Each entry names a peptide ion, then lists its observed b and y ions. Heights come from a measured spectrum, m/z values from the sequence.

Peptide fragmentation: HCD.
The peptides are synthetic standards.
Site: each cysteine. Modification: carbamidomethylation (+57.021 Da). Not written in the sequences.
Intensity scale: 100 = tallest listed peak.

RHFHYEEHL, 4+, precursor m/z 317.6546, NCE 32
-----
132.102 : 23 y1
147.587 : 31 b2++
193.436 : 2 b4+++
221.121 : 4 b3++
269.161 : 54 y2
289.651 : 53 b4++
294.167 : 68 b2
371.183 : 13 b5++
398.203 : 10 y3
414.188 : 4 y6++
435.704 : 10 b6++
441.236 : 100 b3
527.246 : 9 y4
578.295 : 85 b4
690.309 : 4 y5
741.358 : 2 b5
-----

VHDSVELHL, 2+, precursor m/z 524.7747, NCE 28
-----
237.135 : 59 b2
269.161 : 32 y2
334.156 : 1 b6++
352.162 : 11 b3
382.245 : 11 y3
439.194 : 3 b4
459.227 : 23 b8++
475.241 : 100 y8++
511.287 : 4 y4
538.262 : 3 b5
610.356 : 2 y5
667.305 : 10 b6
697.388 : 11 y6
780.389 : 16 b7
812.415 : 44 y7
949.474 : 2 y8
-----

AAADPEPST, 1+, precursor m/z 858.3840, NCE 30
-----
143.081 : 9 b2
207.098 : 7 y2
214.119 : 6 b3
304.150 : 100 y3
329.146 : 25 b4
426.198 : 9 b5
530.246 : 40 y5
555.241 : 45 b6
645.273 : 5 y6
739.326 : 6 b8
-----

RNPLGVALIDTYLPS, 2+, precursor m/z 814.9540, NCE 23
-----
203.103 : 100 y2
271.151 : 1 b2
316.187 : 11 y3
411.253 : 1 b8++
467.795 : 4 b9++
481.288 : 2 b4
525.309 : 3 b10++
575.833 : 18 b11++
637.378 : 5 b6
657.364 : 22 b12++
708.415 : 3 b7
713.906 : 22 b13++
762.433 : 2 b14++
821.499 : 4 b8
934.583 : 5 b9
1049.610 : 2 b10
1150.658 : 3 b11
1313.721 : 10 b12
1426.805 : 43 b13
-----

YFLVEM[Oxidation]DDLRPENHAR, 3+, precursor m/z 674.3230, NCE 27
-----
175.119 : 2 y1
311.139 : 50 b2
424.223 : 17 b3
440.231 : 1 y7++
496.773 : 21 y8++
523.292 : 2 b4
554.286 : 5 y9++
611.800 : 4 y10++
685.318 : 13 y11++
723.353 : 3 y6
749.839 : 57 y12++
799.370 : 72 b6
855.915 : 100 y14++
929.449 : 13 y15++
992.538 : 1 y8
-----

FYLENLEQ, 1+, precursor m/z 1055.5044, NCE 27
-----
147.076 : 17 y1
276.119 : 25 y2
311.139 : 81 b2
389.203 : 12 y3
424.223 : 47 b3
503.246 : 26 y4
553.266 : 34 b4
632.289 : 24 y5
667.309 : 52 b5
745.373 : 20 y6
780.393 : 100 b6
908.436 : 6 y7
909.435 : 27 b7
-----

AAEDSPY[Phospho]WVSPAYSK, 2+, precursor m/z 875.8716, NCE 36
-----
143.081 : 33 b2
147.113 : 15 y1
234.145 : 47 y2
272.124 : 9 b3
387.151 : 9 b4
397.208 : 37 y3
468.245 : 12 y4
474.183 : 6 b5
565.298 : 100 y5
639.284 : 64 y10++
652.330 : 86 y6
682.800 : 4 y11++
751.398 : 26 y7
937.478 : 24 y8
1180.507 : 12 y9
1277.560 : 26 y10
1364.592 : 5 y11
-----

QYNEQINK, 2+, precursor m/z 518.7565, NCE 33
-----
147.113 : 45 y1
261.156 : 100 y2
292.129 : 8 b2
374.240 : 37 y3
406.172 : 3 b3
502.298 : 24 y4
535.215 : 11 b4
631.341 : 25 y5
663.273 : 3 b5
745.384 : 58 y6
890.400 : 4 b7
908.447 : 16 y7
-----

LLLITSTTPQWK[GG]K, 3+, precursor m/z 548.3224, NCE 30
-----
147.113 : 9 y1
227.175 : 86 b2
340.259 : 23 b3
389.251 : 12 y2
400.724 : 64 y5++
451.248 : 7 y6++
453.344 : 6 b4
501.772 : 2 y7++
545.288 : 5 y8++
554.391 : 5 b5
575.330 : 24 y3
595.812 : 19 y9++
652.354 : 10 y10++
703.389 : 9 y4
708.896 : 8 y11++
765.438 : 5 y12++
800.441 : 100 y5
901.489 : 19 y6
1002.537 : 12 y7
1089.569 : 17 y8
1190.616 : 26 y9
-----

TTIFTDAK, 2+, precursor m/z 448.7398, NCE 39
-----
147.113 : 40 y1
203.103 : 30 b2
218.150 : 100 y2
333.177 : 36 y3
434.225 : 40 y4
581.293 : 57 y5
694.377 : 18 y6
795.425 : 2 y7
-----